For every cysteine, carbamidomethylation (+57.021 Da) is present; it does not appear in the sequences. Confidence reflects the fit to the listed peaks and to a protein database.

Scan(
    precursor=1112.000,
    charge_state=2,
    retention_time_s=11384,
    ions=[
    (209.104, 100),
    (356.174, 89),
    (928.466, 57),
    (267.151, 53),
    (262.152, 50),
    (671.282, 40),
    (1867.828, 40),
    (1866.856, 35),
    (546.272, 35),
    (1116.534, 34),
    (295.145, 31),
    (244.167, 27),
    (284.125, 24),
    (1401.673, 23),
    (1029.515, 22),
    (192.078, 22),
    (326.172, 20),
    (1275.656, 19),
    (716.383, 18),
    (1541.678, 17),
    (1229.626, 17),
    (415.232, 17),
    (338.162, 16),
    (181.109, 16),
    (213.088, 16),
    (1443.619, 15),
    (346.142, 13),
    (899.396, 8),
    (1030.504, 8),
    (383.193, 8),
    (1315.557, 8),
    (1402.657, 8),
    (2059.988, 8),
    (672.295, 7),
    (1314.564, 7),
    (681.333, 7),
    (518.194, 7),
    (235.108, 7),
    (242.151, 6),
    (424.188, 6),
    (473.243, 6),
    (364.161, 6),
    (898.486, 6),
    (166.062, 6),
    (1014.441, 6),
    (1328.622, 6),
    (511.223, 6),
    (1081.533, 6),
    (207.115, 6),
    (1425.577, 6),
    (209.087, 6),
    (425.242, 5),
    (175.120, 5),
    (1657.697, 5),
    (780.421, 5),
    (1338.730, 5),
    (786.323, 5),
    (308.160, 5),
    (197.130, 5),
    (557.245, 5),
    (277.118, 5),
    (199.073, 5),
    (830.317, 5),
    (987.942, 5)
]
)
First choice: AHFPLDVQ(deam)WNDLDYMDSR, 0.65; AHFPLDVQWNDLDYMDSR as its M+1 isotope, 0.15; AHFPLDVQWN(deam)DLDYMDSR, 0.15
Protein match: Lysosomal alpha-glucosidase (GAA, P10253) | Residues: 394-411
Annotation (top candidate):
175.12,y1
181.11,a2
209.10,b2
262.15,y2
326.17,int(PLD)
338.16,b3-H2O
356.17,b3
425.24,int(PLDV)
473.24,int(FPLD)
671.28,y5
681.33,b6
786.32,y6
899.40,y7
1314.56,y10
1315.56,y10+i
1425.58,y11-H2O
1657.70,y13
1867.83,y15

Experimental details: This one is from Homo sapiens. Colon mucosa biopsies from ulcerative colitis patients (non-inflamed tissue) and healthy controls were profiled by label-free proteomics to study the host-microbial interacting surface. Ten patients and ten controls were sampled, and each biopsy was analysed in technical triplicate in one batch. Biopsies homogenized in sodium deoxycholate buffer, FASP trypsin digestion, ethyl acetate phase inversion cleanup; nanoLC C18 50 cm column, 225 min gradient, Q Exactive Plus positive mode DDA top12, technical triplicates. Experimental condition: material: colon mucosa biopsy (sigmoid); clinical group: healthy control; method: nanoLC C18, Q Exactive Plus, positive DDA, label-free. Cleaved with trypsin. Fragmentation method: HCD.